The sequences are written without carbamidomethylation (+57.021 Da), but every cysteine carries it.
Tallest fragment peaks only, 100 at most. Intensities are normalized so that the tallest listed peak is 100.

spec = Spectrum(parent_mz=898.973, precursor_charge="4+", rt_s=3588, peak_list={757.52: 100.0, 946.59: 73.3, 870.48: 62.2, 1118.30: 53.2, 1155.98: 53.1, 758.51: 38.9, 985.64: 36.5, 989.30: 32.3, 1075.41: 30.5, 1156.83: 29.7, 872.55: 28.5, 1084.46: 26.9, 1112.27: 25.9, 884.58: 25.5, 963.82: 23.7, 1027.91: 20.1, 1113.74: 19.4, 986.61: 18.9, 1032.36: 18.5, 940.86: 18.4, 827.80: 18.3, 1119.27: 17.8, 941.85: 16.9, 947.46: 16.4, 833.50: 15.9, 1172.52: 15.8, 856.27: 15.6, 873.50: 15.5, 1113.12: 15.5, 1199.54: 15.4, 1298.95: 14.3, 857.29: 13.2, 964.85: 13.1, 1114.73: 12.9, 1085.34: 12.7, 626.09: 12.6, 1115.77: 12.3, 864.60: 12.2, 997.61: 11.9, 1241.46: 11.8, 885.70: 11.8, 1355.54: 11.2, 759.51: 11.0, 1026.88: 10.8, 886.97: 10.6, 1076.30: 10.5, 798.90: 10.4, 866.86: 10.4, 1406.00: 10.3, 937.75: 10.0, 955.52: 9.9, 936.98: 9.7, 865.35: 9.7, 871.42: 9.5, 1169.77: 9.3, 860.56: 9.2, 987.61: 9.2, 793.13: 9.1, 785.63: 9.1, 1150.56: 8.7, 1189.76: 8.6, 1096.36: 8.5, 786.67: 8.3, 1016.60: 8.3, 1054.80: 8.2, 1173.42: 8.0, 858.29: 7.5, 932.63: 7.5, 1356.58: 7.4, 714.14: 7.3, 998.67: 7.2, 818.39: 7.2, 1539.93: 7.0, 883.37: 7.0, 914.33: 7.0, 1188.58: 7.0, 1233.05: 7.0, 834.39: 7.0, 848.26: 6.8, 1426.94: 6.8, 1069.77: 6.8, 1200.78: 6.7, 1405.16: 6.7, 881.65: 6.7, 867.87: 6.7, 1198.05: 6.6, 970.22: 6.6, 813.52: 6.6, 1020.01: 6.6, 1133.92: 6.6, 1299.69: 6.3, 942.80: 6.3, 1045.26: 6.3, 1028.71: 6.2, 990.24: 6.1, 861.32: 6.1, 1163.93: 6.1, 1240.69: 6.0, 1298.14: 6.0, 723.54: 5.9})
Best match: KIEEEGVVLSDQVLKVDSFLNHQIDPLLMQR
Match probability: 99%
Other contenders: none found
Calculated mass: 3591.8971 Da | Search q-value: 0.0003 | Protein: Xanthine phosphoribosyltransferase (xpt, P42085) | Location: 7-37 | Taxon: Bacillus subtilis
Identified fragments:
- y6+, 757.52
- y7+, 872.55
- y8+, 985.64
- y9+, 1113.74
- y10++, 626.09
- y16++, 963.82
- y17++, 1027.91
- y19++, 1133.92
- y22++, 1298.95
- y23++, 1355.54
- y26+++, 989.30
- y29+++, 1118.30
- y30+++, 1155.98
- b8+, 884.58
- b9+, 997.61
- b13+, 1426.94
- b13++, 714.14
- b14+, 1539.93
- b21++, 1172.52
- b22++, 1240.69
- b23+++, 870.48
- b25+++, 946.59
- b17-H2O++, 932.63
- y6+ 13C, 758.51
- y7+ 13C, 873.50
- b8+ 13C, 885.70
- y8+ 13C, 986.61
- b9+ 13C, 998.67
- y9+ 13C, 1114.73

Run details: In terms of species, the sample is from Bacillus subtilis subsp. subtilis str. 168. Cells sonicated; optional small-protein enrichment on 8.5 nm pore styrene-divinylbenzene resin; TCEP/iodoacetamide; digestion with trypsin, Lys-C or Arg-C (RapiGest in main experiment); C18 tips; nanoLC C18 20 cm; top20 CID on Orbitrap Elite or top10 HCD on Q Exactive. Recorded for this sample: strain: 168 trp+; material: cells (intracellular proteins); extract: Arg-C digest; method: LTQ Orbitrap Elite, CID. Enzyme: trypsin. Fragmentation was carried out by CID. The fragment scans are low resolution (about ±0.5 m/z).